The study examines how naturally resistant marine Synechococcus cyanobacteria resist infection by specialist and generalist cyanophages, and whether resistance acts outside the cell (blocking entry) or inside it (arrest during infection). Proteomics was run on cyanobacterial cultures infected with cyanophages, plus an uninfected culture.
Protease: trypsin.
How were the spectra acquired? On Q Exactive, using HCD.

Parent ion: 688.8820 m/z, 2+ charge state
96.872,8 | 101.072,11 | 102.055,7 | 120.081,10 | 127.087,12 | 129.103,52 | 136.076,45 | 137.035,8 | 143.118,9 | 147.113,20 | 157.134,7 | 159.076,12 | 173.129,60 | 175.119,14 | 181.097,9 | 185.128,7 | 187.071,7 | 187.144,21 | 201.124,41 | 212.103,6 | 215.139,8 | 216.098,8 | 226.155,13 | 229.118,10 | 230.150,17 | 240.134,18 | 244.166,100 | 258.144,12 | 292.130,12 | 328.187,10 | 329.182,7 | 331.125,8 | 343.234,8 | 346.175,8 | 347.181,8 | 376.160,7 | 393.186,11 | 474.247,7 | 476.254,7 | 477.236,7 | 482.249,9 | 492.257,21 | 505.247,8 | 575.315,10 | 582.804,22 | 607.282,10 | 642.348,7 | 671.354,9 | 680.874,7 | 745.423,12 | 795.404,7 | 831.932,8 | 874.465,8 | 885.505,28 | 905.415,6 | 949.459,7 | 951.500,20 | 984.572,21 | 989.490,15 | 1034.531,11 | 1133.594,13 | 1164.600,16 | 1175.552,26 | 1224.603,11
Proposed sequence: none found
Neutral mass: 1375.749 Da